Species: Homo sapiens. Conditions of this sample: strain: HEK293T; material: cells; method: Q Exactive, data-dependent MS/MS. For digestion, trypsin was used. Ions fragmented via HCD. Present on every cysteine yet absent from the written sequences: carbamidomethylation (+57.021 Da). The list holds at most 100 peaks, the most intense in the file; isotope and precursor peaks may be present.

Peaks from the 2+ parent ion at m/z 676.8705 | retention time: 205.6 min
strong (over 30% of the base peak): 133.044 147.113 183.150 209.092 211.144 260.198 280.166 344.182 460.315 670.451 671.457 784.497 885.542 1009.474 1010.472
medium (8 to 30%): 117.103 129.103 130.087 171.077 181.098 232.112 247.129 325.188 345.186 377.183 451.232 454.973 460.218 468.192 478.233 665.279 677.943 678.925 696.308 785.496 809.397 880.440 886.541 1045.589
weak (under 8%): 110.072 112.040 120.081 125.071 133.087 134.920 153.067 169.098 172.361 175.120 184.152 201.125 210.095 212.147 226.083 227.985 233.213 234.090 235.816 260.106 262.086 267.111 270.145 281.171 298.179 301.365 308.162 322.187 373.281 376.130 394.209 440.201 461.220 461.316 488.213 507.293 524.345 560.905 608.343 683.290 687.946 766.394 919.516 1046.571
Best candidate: [-17.0265]-QPVCTNPLSILK
Probability correct: 99%
PTMs: cyclisation to pyroglutamate on the N-terminus | Chemical formula: C60H101N15O18S | Calculated monoisotopic mass: 1351.7170 Da | Mass error: +7.0 ppm | Share of listed intensity explained: 64% | Measured neutral mass: 1351.726 Da | Order taken from the database: P7-L8
Annotated peaks: {"147.113": "y1", "260.198": "y2", "373.281": "y3", "460.315": "y4", "670.451": "y6", "784.497": "y7", "885.542": "y8", "1045.589": "y9", "112.040": "b1", "209.092": "b2", "308.162": "b3", "468.192": "b4", "683.290": "b6", "129.103": "y1-H2O", "130.087": "y1-NH3", "665.279": "b6-H2O", "181.098": "a2", "280.166": "a3", "440.201": "a4", "183.150": "internal PL-CO", "201.125": "internal LS", "211.144": "internal PL", "232.112": "internal VC-CO", "234.090": "internal CT-CO", "260.106": "internal VC", "262.086": "internal CT", "298.179": "internal PLS", "325.188": "internal NPL", "376.130": "internal CTN", "524.345": "internal PLSIL", "133.044": "imm. C(cam)", "184.152": "internal PL-CO iso1", "210.095": "b2 iso1", "212.147": "internal PL iso1", "281.171": "a3 iso1", "461.316": "y4 iso1", "671.457": "y6 iso1", "785.496": "y7 iso1", "886.541": "y8 iso1"}